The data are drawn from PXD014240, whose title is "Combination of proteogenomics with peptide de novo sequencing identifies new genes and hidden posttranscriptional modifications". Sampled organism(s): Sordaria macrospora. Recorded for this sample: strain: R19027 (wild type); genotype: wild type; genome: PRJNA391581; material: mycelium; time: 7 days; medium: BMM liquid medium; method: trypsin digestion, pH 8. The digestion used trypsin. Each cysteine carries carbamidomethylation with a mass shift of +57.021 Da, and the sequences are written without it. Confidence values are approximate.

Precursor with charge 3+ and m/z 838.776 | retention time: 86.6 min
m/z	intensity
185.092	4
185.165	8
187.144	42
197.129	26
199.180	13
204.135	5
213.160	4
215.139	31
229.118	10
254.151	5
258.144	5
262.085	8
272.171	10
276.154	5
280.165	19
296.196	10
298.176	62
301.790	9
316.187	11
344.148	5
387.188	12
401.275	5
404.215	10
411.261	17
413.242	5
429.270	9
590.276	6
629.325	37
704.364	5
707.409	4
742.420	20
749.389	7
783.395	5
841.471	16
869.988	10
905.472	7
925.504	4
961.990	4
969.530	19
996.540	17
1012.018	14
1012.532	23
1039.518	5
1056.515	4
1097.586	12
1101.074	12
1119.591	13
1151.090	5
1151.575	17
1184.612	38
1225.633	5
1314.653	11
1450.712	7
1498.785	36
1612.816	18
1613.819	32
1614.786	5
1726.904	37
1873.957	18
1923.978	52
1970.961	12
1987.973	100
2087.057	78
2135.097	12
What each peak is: y2 = 276.154, y3 = 404.215, y5 = 590.276, y10 = 1184.612, y13²⁺ = 749.389, y14 = 1612.816, b2 = 215.139, b3 = 316.187, b4 = 429.270, y2-H2O = 258.144, y3-NH3 = 387.188, b2-H2O = 197.129, b3-H2O = 298.176, b4-H2O = 411.261, a2 = 187.144, a4 = 401.275, LDAL internal = 413.242, y14 isotope = 1613.819
Rank 1: LTTLVNM[Oxidation]LDALEPLRDLADQEK - fairly confident
PTMs: oxidation on M7
Share of listed intensity explained: 32%
Backbone bonds with an ion: 9 of 21
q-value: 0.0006
Protein: Conserved oligomeric Golgi complex subunit 8 (SMACR_00477, A0A8S9A383)
Measured neutral mass: 2513.306 Da
Order not fixed by the main ion series: L1-T2, V5-L8, A10-E12, P13-L17, A18-D19, E21-K22
Another precursor seems to contribute: SPPVVGAVFAAPVVQQQVIPEVER, charge 3, m/z 839.47; its peaks: b2 = 185.092, y5 = 629.325, b8 = 707.409, y7 = 841.471, y8 = 969.530, y9 = 1097.586